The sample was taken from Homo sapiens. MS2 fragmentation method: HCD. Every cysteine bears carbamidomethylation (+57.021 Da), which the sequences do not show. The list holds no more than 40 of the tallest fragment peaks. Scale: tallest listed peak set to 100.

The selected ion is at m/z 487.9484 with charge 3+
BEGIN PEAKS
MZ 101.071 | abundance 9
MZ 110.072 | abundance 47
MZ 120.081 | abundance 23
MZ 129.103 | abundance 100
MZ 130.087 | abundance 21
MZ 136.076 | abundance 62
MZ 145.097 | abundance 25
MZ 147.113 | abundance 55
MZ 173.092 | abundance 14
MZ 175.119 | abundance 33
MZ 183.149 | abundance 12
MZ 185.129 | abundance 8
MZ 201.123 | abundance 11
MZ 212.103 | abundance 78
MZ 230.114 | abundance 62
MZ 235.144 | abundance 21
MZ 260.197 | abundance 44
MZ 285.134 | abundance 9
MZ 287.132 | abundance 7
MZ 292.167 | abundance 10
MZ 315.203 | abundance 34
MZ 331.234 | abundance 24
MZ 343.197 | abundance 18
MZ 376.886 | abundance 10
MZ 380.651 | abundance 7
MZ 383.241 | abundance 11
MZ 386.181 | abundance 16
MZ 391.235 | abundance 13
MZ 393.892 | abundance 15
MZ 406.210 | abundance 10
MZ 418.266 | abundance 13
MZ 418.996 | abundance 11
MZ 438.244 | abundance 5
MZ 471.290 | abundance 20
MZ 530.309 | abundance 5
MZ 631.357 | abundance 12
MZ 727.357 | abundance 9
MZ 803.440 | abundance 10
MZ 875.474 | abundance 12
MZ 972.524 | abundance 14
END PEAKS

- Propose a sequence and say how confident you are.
  VYKVPPFTFHVK, 99%

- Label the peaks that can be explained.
  110.072,Imm-H
120.081,Imm-F
129.103,y1-H2O
130.087,y1-NH3
136.076,Imm-Y
147.113,y1
235.144,a2
383.241,y3
386.181,int. TFH
391.235,b3
438.244,y7^2
530.309,y4
631.357,y5
727.357,int. PPFTFH
875.474,y7
972.524,y8

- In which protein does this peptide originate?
  Caveolae-associated protein 1 (CAVIN1, Q6NZI2), residues 315 to 326.

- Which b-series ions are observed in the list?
  b3.

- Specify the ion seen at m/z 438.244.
  For m/z 438.244, the assignment is y7^2: the last 7 residues (PFTFHVK), charge 2+.